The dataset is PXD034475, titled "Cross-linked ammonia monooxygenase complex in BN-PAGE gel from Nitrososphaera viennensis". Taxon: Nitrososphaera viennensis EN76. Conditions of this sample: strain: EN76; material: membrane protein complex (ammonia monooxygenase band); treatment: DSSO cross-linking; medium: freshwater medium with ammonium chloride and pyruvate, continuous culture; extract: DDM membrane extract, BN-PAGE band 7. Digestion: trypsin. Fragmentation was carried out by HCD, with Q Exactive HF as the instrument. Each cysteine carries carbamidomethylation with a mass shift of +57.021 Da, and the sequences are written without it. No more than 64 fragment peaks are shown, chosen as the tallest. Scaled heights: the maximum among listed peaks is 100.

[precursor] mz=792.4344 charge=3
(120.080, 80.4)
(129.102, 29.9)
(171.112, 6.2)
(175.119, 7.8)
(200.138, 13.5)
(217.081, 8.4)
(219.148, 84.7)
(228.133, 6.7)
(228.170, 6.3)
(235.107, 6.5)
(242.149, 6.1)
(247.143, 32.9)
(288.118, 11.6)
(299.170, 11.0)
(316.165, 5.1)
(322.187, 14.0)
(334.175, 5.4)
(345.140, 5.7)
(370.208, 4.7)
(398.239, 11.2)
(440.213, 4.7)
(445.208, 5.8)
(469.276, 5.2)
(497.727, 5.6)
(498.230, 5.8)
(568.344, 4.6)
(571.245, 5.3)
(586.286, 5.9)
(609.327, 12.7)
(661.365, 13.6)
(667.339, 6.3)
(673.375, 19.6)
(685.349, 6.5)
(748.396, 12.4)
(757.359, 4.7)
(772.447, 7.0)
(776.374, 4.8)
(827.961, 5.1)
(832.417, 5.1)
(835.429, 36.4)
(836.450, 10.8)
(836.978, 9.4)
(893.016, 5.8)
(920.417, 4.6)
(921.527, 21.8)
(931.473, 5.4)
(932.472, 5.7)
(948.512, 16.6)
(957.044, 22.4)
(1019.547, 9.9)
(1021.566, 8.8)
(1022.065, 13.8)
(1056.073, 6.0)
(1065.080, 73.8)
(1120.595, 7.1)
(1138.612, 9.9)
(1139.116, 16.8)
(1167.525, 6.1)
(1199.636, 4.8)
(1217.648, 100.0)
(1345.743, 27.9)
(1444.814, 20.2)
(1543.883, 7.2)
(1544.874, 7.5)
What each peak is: 1217.648 is y11, 219.148 is a2, 120.080 is imm F, 1065.080 is y20 2+, 835.429 is y7, 247.143 is b2, 1345.743 is y12, 957.044 is y18 2+, 921.527 is y17 2+, 1444.814 is y13, 673.375 is y12 2+, 1139.116 is y21 2+ 13C, 948.512 is y8, 322.187 is y2, 1022.065 is y19 2+ 13C, 661.365 is y5, 200.138 is int QV-CO, 609.327 is y11 2+, 748.396 is y6, 288.118 is int SEA, 398.239 is int GLQV, 299.170 is int GLQ, 1019.547 is y9, 1138.612 is y21 2+, 1021.566 is y19 2+, 217.081 is int SE, 175.119 is y1, 1544.874 is y14 13C, 1543.883 is y14, 1120.595 is y10, 772.447 is y14 2+, 228.133 is int QV, 235.107 is int FS, 228.170 is int VK, 171.112 is int GL, 242.149 is int LQ, 1056.073 is y20-H2O 2+, 893.016 is y16 2+, 445.208 is b4-H2O, 345.140 is int SEAG, 334.175 is b3, 316.165 is b3-H2O, 832.417 is b8, 827.961 is y15-NH3 2+, 1199.636 is y11-H2O, 370.208 is int AGLQ
Best candidate: VFSEAGLQVVKPTAISSPLEFR
Confidence: confident, 99%
PTMs: none; Chemical formula: C109H175N27O32; Mass error: -3.5 ppm; Matched intensity: 86%; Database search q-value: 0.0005; Precursor neutral mass: 2374.281 Da